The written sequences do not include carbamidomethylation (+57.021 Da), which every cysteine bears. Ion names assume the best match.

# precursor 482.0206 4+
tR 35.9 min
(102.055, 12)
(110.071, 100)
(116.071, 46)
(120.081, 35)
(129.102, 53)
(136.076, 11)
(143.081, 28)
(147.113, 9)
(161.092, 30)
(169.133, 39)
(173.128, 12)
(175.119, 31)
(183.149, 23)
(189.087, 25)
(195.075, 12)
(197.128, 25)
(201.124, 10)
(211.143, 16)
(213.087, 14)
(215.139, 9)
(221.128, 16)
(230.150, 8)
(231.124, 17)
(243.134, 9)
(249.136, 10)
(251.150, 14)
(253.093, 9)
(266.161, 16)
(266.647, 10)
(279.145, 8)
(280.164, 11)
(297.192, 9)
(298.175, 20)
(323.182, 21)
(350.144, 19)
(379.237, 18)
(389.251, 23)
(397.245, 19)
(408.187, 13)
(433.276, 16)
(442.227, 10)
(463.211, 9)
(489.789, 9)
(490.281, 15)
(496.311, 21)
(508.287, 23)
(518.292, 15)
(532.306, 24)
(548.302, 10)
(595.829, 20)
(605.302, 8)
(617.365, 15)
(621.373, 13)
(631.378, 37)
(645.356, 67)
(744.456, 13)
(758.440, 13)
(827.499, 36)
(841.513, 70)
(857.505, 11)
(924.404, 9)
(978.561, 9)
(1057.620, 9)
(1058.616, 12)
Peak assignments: 175.119 -> y(1), 389.251 -> y(3), 532.306 -> y(4), 631.378 -> y(5), 744.456 -> y(6), 841.513 -> y(7), 978.561 -> y(8), 489.789 -> y(8)++, 595.829 -> y(10)++, 266.161 -> b(2), 508.287 -> b(4), 621.373 -> b(5), 249.136 -> b(2)-NH3, 490.281 -> b(4)-H2O, 350.144 -> internal-PDH, 102.055 -> E immonium, 110.071 -> H immonium
Peptide: KHLEINPDHPIVE(+14.02)TLR
Estimated confidence: 85%
Other candidates: something else (prob. 15%)
Mods: methylation on E13; Calculated mass: 1924.0530 Da; Mass error: +0.1 ppm; Share of listed intensity explained: 34%; From protein: Heat shock protein HSP 90-beta (HSP90AB1, P08238); Measured neutral mass: 1924.053 Da; Stretches of unproven order: K1-H2, L3-E4, P7-D8, T14-L15

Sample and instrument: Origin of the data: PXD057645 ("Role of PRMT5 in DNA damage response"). The sample was taken from Homo sapiens. Recorded for this sample: treatment: untreated. Enzyme: trypsin. Data were collected with HCD fragmentation on Orbitrap Exploris 240.